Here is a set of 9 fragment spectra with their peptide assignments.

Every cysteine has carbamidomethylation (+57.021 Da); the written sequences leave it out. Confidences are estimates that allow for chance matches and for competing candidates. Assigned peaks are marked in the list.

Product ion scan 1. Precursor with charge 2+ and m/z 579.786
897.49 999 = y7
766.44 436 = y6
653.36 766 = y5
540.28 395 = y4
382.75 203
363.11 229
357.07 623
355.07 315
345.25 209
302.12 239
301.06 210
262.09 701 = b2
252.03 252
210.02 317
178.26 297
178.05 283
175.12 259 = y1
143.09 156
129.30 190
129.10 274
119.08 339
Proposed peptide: TCMLITYTR
How sure: secure, 99%
Other contenders: none found
Formula: C49H83N13O15S2
Cleavages seen: 5 of 8

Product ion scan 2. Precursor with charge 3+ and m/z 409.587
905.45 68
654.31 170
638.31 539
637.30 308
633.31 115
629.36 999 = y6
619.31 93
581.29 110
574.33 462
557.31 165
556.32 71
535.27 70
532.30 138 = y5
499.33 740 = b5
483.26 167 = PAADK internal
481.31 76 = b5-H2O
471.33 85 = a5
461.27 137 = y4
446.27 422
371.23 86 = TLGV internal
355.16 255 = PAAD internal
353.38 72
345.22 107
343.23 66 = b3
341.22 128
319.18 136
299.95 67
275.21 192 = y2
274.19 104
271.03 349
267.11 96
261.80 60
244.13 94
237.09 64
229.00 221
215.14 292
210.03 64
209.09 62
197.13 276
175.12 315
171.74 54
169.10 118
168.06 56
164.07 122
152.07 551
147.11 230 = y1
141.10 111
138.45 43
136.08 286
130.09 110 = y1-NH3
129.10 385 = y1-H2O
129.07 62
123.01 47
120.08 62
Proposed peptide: KTLGVVPAADKK
How sure: secure, 99%
Other contenders: none found
Formula: C55H99N15O16
Cleavages seen: 7 of 11

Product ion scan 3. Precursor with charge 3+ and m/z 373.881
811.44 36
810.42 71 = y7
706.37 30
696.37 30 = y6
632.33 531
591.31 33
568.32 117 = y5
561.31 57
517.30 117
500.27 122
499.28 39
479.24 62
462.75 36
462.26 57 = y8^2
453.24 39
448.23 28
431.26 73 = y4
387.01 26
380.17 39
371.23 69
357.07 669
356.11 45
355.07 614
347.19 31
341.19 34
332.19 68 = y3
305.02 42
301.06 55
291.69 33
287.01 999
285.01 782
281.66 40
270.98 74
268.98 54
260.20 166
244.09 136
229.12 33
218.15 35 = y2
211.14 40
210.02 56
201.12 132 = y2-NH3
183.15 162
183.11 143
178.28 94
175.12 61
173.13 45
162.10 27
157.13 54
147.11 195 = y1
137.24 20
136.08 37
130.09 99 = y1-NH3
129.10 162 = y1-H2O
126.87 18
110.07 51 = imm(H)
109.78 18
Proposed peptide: VPLNQHVNAK
How sure: probable, 90%
Other contenders: none found
Formula: C49H82N16O14
Cleavages seen: 8 of 9

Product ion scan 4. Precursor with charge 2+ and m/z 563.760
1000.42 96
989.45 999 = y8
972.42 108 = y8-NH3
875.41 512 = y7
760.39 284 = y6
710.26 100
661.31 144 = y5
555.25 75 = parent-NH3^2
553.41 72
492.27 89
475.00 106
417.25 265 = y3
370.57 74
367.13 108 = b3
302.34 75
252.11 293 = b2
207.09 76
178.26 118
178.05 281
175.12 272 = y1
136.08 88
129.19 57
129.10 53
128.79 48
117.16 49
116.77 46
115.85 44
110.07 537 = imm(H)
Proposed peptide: HNDVEDLER
How sure: secure, 99%
Other contenders: none found
Formula: C45H71N15O19
Cleavages seen: 6 of 8

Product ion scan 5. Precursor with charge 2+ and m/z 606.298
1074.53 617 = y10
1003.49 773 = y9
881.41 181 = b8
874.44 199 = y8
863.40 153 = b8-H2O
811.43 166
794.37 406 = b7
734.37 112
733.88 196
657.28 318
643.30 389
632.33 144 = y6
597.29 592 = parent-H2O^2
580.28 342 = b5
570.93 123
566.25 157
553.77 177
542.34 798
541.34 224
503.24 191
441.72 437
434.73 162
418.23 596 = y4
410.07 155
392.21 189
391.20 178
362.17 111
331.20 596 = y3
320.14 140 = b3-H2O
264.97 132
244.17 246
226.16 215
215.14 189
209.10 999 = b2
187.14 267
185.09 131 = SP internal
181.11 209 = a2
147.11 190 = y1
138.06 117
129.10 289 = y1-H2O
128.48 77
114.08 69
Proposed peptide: HAEEIVDSPSK
How sure: secure, 99%
Other contenders: none found
Formula: C51H82N14O20
Cleavages seen: 7 of 10

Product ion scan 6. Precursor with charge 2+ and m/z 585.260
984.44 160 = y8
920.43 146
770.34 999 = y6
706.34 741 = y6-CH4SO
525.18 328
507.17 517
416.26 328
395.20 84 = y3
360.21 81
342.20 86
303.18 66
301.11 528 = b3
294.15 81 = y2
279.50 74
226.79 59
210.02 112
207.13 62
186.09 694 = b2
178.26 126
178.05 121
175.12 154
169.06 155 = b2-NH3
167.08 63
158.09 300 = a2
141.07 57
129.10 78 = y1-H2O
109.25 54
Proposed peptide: NADVPYDTM(+15.99)K
How sure: secure, 99%
Other contenders: none found
Formula: C49H76N12O19S
Cleavages seen: 5 of 9

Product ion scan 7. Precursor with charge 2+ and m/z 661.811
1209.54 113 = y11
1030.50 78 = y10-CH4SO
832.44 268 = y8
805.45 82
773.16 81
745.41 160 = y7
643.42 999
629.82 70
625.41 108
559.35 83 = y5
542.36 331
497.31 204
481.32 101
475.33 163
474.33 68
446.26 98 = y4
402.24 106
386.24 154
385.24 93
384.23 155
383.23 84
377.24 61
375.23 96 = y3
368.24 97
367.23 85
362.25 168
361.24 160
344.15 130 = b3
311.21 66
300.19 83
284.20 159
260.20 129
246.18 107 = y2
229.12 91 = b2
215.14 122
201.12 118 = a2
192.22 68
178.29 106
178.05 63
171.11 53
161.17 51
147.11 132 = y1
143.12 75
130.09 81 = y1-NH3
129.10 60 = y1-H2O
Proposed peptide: LDDM(+15.99)SADLAEVK
How sure: secure, 99%
Other contenders: none found
Formula: C54H91N13O23S
Cleavages seen: 10 of 11

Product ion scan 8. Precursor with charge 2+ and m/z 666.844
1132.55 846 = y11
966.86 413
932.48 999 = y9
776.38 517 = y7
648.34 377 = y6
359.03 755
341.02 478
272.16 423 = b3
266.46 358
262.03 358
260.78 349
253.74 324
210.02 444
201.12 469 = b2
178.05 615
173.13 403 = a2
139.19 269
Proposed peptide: SLAEGVQSLGESR
How sure: probable, 90%
Other contenders: none found
Formula: C54H93N17O22
Cleavages seen: 5 of 12

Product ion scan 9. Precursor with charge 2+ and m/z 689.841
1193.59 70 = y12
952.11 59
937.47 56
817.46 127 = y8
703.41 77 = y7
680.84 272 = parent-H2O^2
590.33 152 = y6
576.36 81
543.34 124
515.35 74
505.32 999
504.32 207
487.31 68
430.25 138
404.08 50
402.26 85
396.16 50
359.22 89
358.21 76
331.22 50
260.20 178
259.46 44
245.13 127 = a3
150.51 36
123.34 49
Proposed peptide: QGSGTMNLGGSLTR
How sure: probable, 90%
Other contenders: none found
Formula: C54H95N19O21S
Cleavages seen: 4 of 13

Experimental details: The specimen is from Drosophila melanogaster. The study identifies proteins that bind Vha68-3 in Drosophila S2 cells. HA-tagged Vha68-3 was expressed and immunoprecipitated with anti-HA beads, and bound proteins were identified by label-free LC-MS/MS and compared with a control immunoprecipitation. HA-tag immunoprecipitation from transfected S2 cells; SDS-PAGE, in-gel trypsin digestion, StageTip desalting; Easy-nLC 1200 C18 nanoLC, Orbitrap Fusion Lumos DDA with HCD; label-free quantification. Conditions of this sample: strain: S2 cell line; material: cells; extract: anti-HA immunoprecipitate, in-gel digest. The sample was digested using trypsin. Run on Orbitrap Fusion Lumos. Processing: isotope clusters collapsed and converted to charge 1; other peaks left as measured.